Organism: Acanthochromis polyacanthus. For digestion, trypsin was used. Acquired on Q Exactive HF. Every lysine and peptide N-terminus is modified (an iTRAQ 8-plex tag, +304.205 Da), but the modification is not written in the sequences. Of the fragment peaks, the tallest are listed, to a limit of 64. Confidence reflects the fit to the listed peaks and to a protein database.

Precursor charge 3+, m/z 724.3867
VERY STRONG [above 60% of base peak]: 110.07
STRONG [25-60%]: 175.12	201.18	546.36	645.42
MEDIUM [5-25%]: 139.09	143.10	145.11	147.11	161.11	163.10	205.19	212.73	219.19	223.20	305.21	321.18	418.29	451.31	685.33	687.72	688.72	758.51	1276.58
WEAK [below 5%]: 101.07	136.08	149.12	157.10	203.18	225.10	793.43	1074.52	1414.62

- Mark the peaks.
  175.12: y1
685.33: y5
1074.52: y8
1276.58: y10
418.29: b1
546.36: b2
645.42: b3
758.51: b4
225.10: int(HS)
101.07: imm(Q)
110.07: imm(H)
305.21: tag ion

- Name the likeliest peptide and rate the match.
  #1 LQVLHSDEFLSFFER | confident

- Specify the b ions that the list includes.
  b1, b2, b3 and b4.